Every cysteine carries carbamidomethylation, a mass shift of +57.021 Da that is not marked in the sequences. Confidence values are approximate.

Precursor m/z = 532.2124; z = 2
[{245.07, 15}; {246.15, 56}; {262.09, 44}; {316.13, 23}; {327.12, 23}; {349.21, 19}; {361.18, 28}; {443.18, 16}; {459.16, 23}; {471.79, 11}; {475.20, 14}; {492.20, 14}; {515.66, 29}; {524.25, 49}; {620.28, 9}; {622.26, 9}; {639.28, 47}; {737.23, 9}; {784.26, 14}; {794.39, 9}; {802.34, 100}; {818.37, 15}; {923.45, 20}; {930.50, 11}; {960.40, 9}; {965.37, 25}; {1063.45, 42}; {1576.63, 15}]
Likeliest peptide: NM[Oxidation]YDYDAR
Estimated probability: 0.99
Modified residues: oxidation on M2; Formula: C44H62N12O17S; Monoisotopic mass: 1062.4077 Da; Intensity explained: 43%; Bond coverage: 6 of 7; Order not fixed by the main ion series: A7-R8
Ions assigned: 246.15 -> y2; 361.18 -> y3; 475.20 -> y7++; 524.25 -> y4; 622.26 -> y5-NH3; 639.28 -> y5; 802.34 -> y6

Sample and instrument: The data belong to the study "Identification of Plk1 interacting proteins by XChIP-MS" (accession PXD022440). The sample was taken from Xenopus laevis. Sample conditions: material: chromatin immunoprecipitate from sperm nuclei replicated in egg extract; extract: formaldehyde cross-linked chromatin immunoprecipitation, in-gel tryptic digest. The peptides come from proteins digested with trypsin. The spectra were recorded on TripleTOF 4600.